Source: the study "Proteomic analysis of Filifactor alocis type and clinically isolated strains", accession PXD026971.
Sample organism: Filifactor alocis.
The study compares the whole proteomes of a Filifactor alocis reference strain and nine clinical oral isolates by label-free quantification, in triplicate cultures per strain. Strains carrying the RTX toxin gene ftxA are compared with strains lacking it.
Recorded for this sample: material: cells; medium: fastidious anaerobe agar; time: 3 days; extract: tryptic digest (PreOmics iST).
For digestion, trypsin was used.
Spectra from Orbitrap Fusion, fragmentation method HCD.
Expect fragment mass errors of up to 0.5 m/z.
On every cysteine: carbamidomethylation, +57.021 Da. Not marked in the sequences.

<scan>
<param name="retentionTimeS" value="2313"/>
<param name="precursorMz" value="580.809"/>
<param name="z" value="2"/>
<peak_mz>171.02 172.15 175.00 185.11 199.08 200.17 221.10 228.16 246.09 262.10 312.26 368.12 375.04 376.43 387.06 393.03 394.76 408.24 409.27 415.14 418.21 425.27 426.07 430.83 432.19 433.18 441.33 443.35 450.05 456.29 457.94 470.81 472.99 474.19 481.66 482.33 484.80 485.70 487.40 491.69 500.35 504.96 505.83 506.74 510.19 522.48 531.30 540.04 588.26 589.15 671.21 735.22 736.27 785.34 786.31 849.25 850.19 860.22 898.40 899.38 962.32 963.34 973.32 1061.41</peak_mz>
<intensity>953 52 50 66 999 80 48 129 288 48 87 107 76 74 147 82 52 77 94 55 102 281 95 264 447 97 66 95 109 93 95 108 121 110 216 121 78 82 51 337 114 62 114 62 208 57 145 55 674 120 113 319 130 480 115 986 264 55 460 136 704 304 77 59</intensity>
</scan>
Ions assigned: 171.02 [a2], 175.00 [y1], 199.08 [b2], 228.16 [y2-18], 246.09 [y2], 312.26 [b3], 368.12 [y7(2+)], 375.04 [y3], 408.24 [b4-18], 409.27 [b4-17], 415.14 [y4-17], 425.27 [y8(2+)], 432.19 [y4], 433.18 [y4 M+1], 481.66 [y9(2+)], 531.30 [y5 or y10(2+)], 588.26 [y6], 589.15 [y6 M+1], 735.22 [y7], 736.27 [y7 M+1], 849.25 [y8], 850.19 [y8 M+1], 898.40 [b9-17], 899.38 [b9-17 M+1], 962.32 [y9], 963.34 [y9 M+1], 1061.41 [y10]
Sequence: VVINM[Oxidation]GVGEAR
Certainty: 99%
Molecular formula: C48H85N15O16S; Backbone bonds with an ion: 9 of 10; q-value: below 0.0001; From protein: Large ribosomal subunit protein uL5 (rplE, D6GQ60); Residues: 35-45; Stretches of unproven order: G6-V7